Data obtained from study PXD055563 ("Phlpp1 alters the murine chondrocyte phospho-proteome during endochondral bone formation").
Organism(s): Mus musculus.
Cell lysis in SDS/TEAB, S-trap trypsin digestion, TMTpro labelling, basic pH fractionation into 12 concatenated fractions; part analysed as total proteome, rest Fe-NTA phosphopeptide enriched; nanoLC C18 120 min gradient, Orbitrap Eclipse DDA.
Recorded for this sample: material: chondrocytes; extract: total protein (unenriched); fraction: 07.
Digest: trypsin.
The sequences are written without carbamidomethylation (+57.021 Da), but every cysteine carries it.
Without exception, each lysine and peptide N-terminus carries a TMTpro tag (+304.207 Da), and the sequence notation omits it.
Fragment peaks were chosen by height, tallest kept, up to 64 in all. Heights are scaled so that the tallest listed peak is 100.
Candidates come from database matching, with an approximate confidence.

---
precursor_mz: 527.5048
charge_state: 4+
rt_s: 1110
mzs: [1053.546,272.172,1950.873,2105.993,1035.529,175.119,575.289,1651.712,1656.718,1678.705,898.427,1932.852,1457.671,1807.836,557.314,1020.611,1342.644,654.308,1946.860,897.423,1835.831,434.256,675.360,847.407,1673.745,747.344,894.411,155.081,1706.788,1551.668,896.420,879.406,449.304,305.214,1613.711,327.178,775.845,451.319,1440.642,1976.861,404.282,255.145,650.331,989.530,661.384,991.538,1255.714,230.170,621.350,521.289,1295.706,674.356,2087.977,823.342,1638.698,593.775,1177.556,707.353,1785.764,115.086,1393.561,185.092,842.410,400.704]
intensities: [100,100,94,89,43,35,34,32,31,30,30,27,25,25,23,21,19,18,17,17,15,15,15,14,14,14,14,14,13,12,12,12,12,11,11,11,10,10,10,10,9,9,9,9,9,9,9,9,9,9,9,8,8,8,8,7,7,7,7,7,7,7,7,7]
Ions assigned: 175.119 -> y1, 255.145 -> y2-NH3, 272.172 -> y2, 305.214 -> whole tag, 400.704 -> y6²⁺, 434.256 -> b1, 521.289 -> b2, 557.314 -> y4, 593.775 -> y9²⁺, 650.331 -> b3, 654.308 -> b8²⁺, 747.344 -> b4-H2O, 775.845 -> b10²⁺, 1342.644 -> y10, 1440.642 -> y11-NH3, 1457.671 -> y11, 1656.718 -> y13-NH3, 1673.745 -> y13, 1706.788 -> b11, 1807.836 -> a12, 1835.831 -> b12
Candidates, best first:
#1 ESEDREQEQDREPR - secure, 99%
Mods: only the fixed ones
Chemical formula: C77[13C]7H136N26[15N]2O35
Precursor error: +0.1 ppm
Explained intensity: 33%
Protein match: Pre-mRNA-processing factor 40 homolog B (Prpf40b, Q80W14)
Protein positions: 810-823
Species: Mus musculus
Neutral mass: 2105.990 Da